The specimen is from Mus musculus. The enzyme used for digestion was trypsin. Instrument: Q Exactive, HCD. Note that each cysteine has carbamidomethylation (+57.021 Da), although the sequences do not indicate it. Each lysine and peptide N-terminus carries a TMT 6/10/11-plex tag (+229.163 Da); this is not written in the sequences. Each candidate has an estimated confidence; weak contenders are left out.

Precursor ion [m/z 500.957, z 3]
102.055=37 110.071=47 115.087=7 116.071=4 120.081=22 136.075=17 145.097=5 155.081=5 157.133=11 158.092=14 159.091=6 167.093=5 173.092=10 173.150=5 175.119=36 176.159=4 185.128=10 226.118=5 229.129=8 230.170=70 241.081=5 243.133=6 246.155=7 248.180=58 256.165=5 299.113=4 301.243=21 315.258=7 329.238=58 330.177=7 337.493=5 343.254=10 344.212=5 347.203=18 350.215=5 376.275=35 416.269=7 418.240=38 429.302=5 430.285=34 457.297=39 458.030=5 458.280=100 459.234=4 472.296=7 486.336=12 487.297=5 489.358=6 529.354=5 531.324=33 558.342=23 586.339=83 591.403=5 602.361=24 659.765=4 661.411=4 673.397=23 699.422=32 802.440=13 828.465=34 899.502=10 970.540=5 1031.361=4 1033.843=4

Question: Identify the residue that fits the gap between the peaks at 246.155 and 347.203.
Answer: The spacing of 101.048 matches threonine (T), whose residue mass is 101.048.

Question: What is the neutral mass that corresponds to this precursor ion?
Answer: 1499.849 Da; that is (m/z − 1.00728) times 3.

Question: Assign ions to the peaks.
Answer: imm E (102.06), internal AT-CO (145.10), internal AT-H2O (155.08), internal AL-CO (157.13), y(1)-NH3 (158.09), internal AT (173.09), y(1) (175.12), internal AL (185.13), y(2)-NH3 (229.13), cleaved tag (230.17), internal EL (243.13), y(2) (246.16), internal AAL (256.17), a(1) (301.24), b(1) (329.24), y(3)-NH3 (330.18), y(3) (347.20), y(4) (418.24), a(2) (429.30), b(2) (457.30), y(5) (531.32), a(3) (558.34), b(3) (586.34), y(6) (602.36), y(7) (673.40), b(4) (699.42), y(8) (802.44), b(5) (828.47), b(6) (899.50), b(7) (970.54)

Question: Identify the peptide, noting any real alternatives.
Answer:
1. VQELEAALATAR (0.99)

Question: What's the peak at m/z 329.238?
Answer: It is b(1) at m/z 329.238: the first residue (V), charge 1+.